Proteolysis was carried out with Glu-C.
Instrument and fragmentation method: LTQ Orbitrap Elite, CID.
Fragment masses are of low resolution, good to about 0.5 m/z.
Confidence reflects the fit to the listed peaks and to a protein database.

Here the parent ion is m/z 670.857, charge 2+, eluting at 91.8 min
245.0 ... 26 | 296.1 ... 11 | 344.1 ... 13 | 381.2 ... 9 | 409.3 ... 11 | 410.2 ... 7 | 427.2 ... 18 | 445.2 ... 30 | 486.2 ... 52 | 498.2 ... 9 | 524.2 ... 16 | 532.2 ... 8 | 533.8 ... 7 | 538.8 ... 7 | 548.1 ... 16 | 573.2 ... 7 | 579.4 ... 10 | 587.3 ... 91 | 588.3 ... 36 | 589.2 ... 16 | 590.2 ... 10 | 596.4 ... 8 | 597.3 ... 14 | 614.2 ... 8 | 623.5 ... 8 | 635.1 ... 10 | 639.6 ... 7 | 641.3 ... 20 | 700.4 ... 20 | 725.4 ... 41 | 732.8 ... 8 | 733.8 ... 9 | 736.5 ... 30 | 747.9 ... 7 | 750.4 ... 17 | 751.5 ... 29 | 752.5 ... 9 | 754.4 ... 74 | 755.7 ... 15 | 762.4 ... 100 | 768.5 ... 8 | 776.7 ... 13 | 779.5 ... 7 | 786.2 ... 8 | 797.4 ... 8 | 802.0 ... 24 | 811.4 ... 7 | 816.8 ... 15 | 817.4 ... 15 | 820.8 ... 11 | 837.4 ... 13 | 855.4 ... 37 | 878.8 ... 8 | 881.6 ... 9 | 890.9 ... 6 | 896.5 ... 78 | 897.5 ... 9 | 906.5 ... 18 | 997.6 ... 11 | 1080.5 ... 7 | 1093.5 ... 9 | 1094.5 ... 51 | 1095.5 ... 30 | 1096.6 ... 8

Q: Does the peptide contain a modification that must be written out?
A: Negative.

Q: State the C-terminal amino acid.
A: Glutamate, symbol E.

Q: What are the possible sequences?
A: SGQATPVLTPQLE
Est. probability: 99%

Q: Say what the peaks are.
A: a3 (245.0), b4 (344.1), b5-H2O (427.2), b5 (445.2), y4 (486.2), b6-H2O (524.2), y5 (587.3), y5 13C (588.3), b7 (641.3), y6 (700.4), b8-H2O (736.5), b8 (754.4), b9-H2O (837.4), b9 (855.4), y8 (896.5), y8 13C (897.5), y9 (997.6), b11 (1080.5)

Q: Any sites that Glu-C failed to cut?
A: Missed cleavages: none.

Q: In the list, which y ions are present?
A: y4, y5, y6, y8 and y9.